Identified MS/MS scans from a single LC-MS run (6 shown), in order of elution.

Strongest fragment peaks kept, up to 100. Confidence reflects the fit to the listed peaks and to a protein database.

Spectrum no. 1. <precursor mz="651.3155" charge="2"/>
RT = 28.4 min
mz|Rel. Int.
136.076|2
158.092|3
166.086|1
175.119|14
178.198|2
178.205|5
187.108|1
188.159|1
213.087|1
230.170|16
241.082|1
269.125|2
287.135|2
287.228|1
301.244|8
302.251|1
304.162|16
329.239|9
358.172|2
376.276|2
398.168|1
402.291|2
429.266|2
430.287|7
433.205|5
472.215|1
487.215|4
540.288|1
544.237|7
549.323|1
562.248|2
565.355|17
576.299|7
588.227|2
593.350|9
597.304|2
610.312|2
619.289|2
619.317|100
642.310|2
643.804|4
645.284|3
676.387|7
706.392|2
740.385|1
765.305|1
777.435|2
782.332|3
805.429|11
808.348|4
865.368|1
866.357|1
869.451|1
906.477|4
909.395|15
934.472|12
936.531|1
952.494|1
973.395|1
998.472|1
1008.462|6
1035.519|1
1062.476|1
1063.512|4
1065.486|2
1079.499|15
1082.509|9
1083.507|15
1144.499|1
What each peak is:
m/z 175.119: y1 +R
m/z 304.162: y2 +E
m/z 433.205: y3 +E
m/z 562.248: y4 +E
m/z 973.395: y7 +TYM[+15.9949]
m/z 329.239: b1 +[+229.1629]-V
m/z 430.287: b2 +T
m/z 593.350: b3 +Y
m/z 740.385: b4 +M[+15.9949]
m/z 998.472: b6 +EE
m/z 158.092: y1-NH3
m/z 287.135: y2-NH3
m/z 544.237: y4-H2O
m/z 645.284: y5-CH4SO
m/z 808.348: y6-CH4SO
m/z 909.395: y7-CH4SO
m/z 676.387: b4-CH4SO
m/z 805.429: b5-CH4SO
m/z 934.472: b6-CH4SO
m/z 1063.512: b7-CH4SO
m/z 301.244: a1
m/z 402.291: a2
m/z 565.355: a3
m/z 619.317: parent-CH4SO^2
m/z 642.310: parent-H2O^2
m/z 136.076: immonium Y
m/z 230.170: tag ion
Leading candidate: [+229.1629]-VTYM[+15.9949]EEER
Reliability: 0.99
Calculated monoisotopic mass: 1300.6172 Da
Mass error: -0.6 ppm

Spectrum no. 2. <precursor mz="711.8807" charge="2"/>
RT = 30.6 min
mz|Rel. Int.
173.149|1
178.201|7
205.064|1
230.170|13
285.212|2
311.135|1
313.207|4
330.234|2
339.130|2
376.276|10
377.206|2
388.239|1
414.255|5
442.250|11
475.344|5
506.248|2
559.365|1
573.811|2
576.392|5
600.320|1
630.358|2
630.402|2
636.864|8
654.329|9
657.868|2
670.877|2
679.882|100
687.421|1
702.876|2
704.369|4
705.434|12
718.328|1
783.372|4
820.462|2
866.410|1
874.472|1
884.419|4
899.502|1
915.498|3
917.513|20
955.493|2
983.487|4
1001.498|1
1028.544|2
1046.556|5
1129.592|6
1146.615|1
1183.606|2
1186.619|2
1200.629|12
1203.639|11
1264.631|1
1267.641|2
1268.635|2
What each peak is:
m/z 376.276: y1 +K[+229.1629]
m/z 475.344: y2 +V
m/z 576.392: y3 +T
m/z 705.434: y4 +E
m/z 820.462: y5 +D
m/z 917.513: y6 +P
m/z 1046.556: y7 +E
m/z 377.206: b1 +[+229.1629]-M[+15.9949]
m/z 506.248: b2 +E
m/z 718.328: b4 +PD
m/z 559.365: y3-NH3
m/z 687.421: y4-H2O
m/z 899.502: y6-H2O
m/z 1028.544: y7-H2O
m/z 442.250: b2-CH4SO
m/z 654.329: b4-CH4SO
m/z 783.372: b5-CH4SO
m/z 884.419: b6-CH4SO
m/z 983.487: b7-CH4SO
m/z 679.882: parent-CH4SO^2
m/z 702.876: parent-H2O^2
m/z 230.170: tag ion
Leading candidate: [+229.1629]-M[+15.9949]EPDETVK[+229.1629]
Reliability: 0.99
Calculated monoisotopic mass: 1421.7478 Da
Mass error: -0.7 ppm

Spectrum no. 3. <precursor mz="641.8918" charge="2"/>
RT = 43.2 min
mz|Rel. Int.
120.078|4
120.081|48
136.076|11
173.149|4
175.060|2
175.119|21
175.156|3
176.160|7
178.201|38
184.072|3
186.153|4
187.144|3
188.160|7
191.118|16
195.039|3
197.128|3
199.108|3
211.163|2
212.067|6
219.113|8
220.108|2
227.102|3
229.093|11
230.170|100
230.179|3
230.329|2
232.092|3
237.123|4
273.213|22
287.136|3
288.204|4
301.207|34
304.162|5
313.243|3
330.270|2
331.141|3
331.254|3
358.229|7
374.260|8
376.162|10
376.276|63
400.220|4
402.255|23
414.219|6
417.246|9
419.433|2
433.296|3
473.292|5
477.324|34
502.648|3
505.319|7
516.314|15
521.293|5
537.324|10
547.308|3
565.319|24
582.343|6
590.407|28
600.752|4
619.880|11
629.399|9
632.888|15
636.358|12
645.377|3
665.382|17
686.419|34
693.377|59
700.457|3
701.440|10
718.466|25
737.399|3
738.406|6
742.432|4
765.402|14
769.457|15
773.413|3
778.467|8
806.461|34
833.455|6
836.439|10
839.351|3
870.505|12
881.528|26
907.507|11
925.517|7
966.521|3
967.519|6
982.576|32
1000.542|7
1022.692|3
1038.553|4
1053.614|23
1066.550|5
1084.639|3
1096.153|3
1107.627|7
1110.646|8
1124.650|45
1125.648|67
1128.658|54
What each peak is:
m/z 376.276: y1 +K[+229.1629]
m/z 477.324: y2 +T
m/z 590.407: y3 +L
m/z 718.466: y4 +Q
m/z 881.528: y5 +Y
m/z 982.576: y6 +T
m/z 301.207: b1 +[+229.1629]-A
m/z 402.255: b2 +T
m/z 565.319: b3 +Y
m/z 693.377: b4 +Q
m/z 806.461: b5 +L
m/z 907.507: b6 +T
m/z 700.457: y4-H2O
m/z 701.440: y4-NH3
m/z 547.308: b3-H2O
m/z 273.213: a1
m/z 374.260: a2
m/z 537.324: a3
m/z 665.382: a4
m/z 778.467: a5
m/z 632.888: parent-H2O^2
m/z 136.076: immonium Y
m/z 230.170: tag ion
Leading candidate: [+229.1629]-ATYQLTK[+229.1629]
Reliability: 0.99
Calculated monoisotopic mass: 1281.7698 Da
Mass error: -0.6 ppm

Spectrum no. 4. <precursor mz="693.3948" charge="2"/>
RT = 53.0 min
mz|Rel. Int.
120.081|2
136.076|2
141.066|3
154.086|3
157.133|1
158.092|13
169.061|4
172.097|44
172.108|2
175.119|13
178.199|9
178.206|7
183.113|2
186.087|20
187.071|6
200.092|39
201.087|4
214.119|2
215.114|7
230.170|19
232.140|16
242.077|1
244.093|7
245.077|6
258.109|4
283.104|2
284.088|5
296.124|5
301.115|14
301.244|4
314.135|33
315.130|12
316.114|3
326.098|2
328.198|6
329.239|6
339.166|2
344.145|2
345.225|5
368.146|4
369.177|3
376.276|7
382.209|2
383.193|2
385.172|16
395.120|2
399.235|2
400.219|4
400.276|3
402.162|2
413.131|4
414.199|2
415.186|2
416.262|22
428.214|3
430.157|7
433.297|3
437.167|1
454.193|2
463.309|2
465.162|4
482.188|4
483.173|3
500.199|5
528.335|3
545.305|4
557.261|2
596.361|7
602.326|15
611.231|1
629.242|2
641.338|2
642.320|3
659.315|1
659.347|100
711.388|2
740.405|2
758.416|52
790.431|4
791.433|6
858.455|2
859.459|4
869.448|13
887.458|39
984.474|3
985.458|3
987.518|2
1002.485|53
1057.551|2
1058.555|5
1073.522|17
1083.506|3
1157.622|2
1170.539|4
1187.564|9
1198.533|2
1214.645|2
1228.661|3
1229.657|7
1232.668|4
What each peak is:
m/z 376.276: y1 +K[+229.1629]
m/z 433.297: y2 +G
m/z 596.361: y3 +Y
m/z 711.388: y4 +D
m/z 858.455: y5 +F
m/z 1057.551: y7 +AQ
m/z 329.239: b1 +[+229.1629]-V
m/z 400.276: b2 +A
m/z 528.335: b3 +Q
m/z 790.431: b5 +FD
m/z 301.244: a1
m/z 120.081: immonium F
m/z 136.076: immonium Y
m/z 230.170: tag ion
Leading candidate: [+229.1629]-VAQFDYGK[+229.1629]
Reliability: 0.90
Calculated monoisotopic mass: 1384.7756 Da
Mass error: -0.4 ppm

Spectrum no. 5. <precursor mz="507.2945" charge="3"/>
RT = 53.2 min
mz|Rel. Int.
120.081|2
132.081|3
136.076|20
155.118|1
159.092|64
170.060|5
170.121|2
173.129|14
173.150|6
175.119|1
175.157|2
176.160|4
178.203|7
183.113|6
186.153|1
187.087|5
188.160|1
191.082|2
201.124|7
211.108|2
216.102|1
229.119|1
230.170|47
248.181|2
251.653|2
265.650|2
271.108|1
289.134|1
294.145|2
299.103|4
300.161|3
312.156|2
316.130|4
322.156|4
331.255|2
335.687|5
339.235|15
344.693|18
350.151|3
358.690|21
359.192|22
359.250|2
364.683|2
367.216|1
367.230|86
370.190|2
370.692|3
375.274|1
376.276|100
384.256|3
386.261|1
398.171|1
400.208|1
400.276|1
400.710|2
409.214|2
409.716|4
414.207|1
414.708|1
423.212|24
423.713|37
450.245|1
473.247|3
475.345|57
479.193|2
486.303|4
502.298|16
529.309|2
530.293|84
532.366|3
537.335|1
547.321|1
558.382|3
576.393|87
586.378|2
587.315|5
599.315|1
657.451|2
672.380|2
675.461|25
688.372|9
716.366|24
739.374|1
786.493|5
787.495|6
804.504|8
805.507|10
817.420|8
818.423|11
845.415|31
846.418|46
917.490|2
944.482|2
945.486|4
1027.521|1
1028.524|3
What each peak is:
m/z 376.276: y1 +K[+229.1629]
m/z 475.345: y2 +V
m/z 576.393: y3 +T
m/z 675.461: y4 +V
m/z 804.504: y5 +E
m/z 367.230: b1 +[+229.1629]-H
m/z 530.293: b2 +Y
m/z 265.650: b2^2
m/z 716.366: b3 +W
m/z 358.690: b3^2
m/z 845.415: b4 +E
m/z 423.212: b4^2
m/z 944.482: b5 +V
m/z 359.250: y1-NH3
m/z 558.382: y3-H2O
m/z 657.451: y4-H2O
m/z 786.493: y5-H2O
m/z 414.207: b4-H2O^2
m/z 1027.521: b6-H2O
m/z 339.235: a1
m/z 502.298: a2
m/z 688.372: a3
m/z 817.420: a4
m/z 173.129: int(VT-CO)
m/z 183.113: int(VT-H2O)
m/z 201.124: int(VT)
m/z 211.108: int(EV-H2O)
m/z 229.119: int(EV)
m/z 316.130: int(WE)
m/z 322.156: int(YW-CO)
m/z 350.151: int(YW)
m/z 479.193: int(YWE)
m/z 136.076: immonium Y
m/z 159.092: immonium W
m/z 230.170: tag ion
Leading candidate: [+229.1629]-HYWEVTVK[+229.1629]
Reliability: 0.99
Calculated monoisotopic mass: 1518.8600 Da
Mass error: +1.1 ppm

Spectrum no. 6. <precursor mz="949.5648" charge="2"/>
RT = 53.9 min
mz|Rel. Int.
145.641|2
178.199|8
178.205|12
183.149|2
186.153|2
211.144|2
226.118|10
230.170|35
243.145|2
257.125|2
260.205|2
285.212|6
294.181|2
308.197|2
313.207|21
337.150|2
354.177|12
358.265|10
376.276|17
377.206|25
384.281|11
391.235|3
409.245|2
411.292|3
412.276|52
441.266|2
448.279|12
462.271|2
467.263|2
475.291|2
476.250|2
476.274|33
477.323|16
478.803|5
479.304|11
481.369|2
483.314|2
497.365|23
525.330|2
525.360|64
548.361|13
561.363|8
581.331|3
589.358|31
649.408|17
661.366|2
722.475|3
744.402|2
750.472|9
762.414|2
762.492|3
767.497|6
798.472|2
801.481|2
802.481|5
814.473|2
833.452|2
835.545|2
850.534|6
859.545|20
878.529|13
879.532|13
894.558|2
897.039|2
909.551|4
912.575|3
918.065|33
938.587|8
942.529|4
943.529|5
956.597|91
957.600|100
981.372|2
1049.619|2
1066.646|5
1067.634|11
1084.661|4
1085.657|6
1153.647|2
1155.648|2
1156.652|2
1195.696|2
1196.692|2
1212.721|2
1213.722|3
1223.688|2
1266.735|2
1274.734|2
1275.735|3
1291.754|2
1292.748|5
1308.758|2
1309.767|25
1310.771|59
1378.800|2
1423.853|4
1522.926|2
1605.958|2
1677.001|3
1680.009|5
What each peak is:
m/z 376.276: y1 +K[+229.1629]
m/z 477.323: y2 +T
m/z 548.361: y3 +A
m/z 649.408: y4 +T
m/z 762.492: y5 +L
m/z 859.545: y6 +P
m/z 956.597: y7 +P
m/z 478.803: y7^2
m/z 1084.661: y8 +Q
m/z 1212.721: y9 +Q
m/z 1309.767: y10 +P
m/z 377.206: b1 +[+229.1629]-M[+15.9949]
m/z 476.274: b2 +V
m/z 589.358: b3 +I
m/z 814.473: b5 +PQ
m/z 942.529: b6 +Q
m/z 358.265: y1-H2O
m/z 938.587: y7-H2O
m/z 1066.646: y8-H2O
m/z 1067.634: y8-NH3
m/z 1195.696: y9-NH3
m/z 1291.754: y10-H2O
m/z 1292.748: y10-NH3
m/z 412.276: b2-CH4SO
m/z 525.360: b3-CH4SO
m/z 750.472: b5-CH4SO
m/z 878.529: b6-CH4SO
m/z 448.279: a2
m/z 561.363: a3
m/z 308.197: int(PPL)
m/z 354.177: int(PQQ)
m/z 409.245: int(PPLT)
m/z 467.263: int(IPQQ)
m/z 581.331: int(PPLTAT)
m/z 661.366: int(PQQPPL)
m/z 230.170: tag ion
m/z 879.532: b6-CH4SO iso1
m/z 957.600: y7 iso1
m/z 1085.657: y8 iso1
m/z 1196.692: y9-NH3 iso1
m/z 1213.722: y9 iso1
Leading candidate: [+229.1629]-M[+15.9949]VIPQQPPLTATK[+229.1629]
Reliability: 0.99
Calculated monoisotopic mass: 1897.1113 Da
Mass error: +2.0 ppm

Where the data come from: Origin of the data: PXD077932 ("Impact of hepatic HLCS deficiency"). Sample origin: Mus musculus. Conditions of this sample: run type: fraction series; material: liver; genotype: Hlcs floxed; time: 24 h fasted; tmt mix: eGFP-injected control and iCre-injected Hlcs liver knockout; fraction: 8. Protease for the digest: trypsin. Instrument and fragmentation method: Orbitrap Fusion Lumos, HCD.